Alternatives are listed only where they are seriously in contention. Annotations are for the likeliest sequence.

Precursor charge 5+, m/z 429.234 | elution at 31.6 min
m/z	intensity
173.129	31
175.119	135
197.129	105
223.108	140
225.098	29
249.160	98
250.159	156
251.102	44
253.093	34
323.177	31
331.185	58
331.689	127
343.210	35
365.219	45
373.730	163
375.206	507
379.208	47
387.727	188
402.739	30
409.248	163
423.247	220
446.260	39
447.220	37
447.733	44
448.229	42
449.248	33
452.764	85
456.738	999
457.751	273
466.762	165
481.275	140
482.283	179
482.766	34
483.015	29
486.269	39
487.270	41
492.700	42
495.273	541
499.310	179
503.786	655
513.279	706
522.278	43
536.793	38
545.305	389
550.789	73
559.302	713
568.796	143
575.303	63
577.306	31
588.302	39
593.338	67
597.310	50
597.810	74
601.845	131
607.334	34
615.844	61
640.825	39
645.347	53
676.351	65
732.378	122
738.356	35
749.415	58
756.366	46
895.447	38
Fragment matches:
- 175.119: y1 +R
- 499.310: y4 +PAR
- 250.159: y4^2
- 331.689: y5^2 +Y
- 375.206: y6^2 +S
- 456.738: y7^2 +Y
- 513.279: y8^2 +L
- 577.306: y9^2 +Q
- 331.185: b6^2
- 387.727: b7^2 +L
- 423.247: b8^2 +A
- 466.762: b9^2 +S
- 495.273: b10^2 +G
- 559.302: b11^2 +Q
- 615.844: b12^2 +L
- 482.283: y4-NH3
- 645.347: y5-NH3
- 323.177: y5-NH3^2
- 732.378: y6-NH3
- 895.447: y7-NH3
- 447.733: y7-H2O^2
- 448.229: y7-NH3^2
- 568.796: y9-NH3^2
- 597.310: y10-NH3^2
- 640.825: y11-NH3^2
- 486.269: b10-H2O^2
- 550.789: b11-NH3^2
- 607.334: b12-NH3^2
- 223.108: internal YS-CO
- 251.102: internal YS
- 597.810: y10-NH3^2 iso1
Proposed sequence: RHRGPGLASGQLYSYPARR
Est. probability: 99%
Theoretical neutral mass: 2141.1355 Da
Intensity explained: 65%
Backbone bonds with an ion: 11 of 18
Protein: Zinc finger protein ubi-d4 (DPF2, Q92785)
Measured neutral mass: 2141.134 Da

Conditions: The sample derives from Homo sapiens. Conditions of this sample: strain: U2OS; treatment: hydroxyurea; time: 2 h; extract: His10-SUMO-2 conjugate purification (denaturing). The protease here was trypsin. The method of fragmentation was HCD.